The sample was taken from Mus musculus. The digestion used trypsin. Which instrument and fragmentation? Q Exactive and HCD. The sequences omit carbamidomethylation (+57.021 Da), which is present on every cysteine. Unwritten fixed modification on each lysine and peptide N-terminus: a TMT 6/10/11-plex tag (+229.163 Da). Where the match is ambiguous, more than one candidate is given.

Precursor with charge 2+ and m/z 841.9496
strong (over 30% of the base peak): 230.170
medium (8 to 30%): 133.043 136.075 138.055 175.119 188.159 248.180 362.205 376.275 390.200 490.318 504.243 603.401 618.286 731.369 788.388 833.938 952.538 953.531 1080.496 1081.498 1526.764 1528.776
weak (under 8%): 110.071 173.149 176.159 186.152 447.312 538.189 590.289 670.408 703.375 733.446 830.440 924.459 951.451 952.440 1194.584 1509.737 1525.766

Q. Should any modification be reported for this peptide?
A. None.

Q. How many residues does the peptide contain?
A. 10 amino acid residues.

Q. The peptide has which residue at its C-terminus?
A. Lysine, written K.

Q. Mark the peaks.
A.
y1 +K: 376.275
y2 +N: 490.318
y3 +I: 603.401
b1 +C: 390.200
b2 +N: 504.243
b3 +N: 618.286
b4 +L: 731.369
b5 +G: 788.388
b6 +Y: 951.451
b7 +E: 1080.496
a1: 362.205
a3: 590.289
a4: 703.375
C(cam) immonium: 133.043
Y immonium: 136.075
intact tag: 230.170

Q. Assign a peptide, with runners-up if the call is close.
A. CNNLGYEINK
ID confidence: 0.99
Next best: none found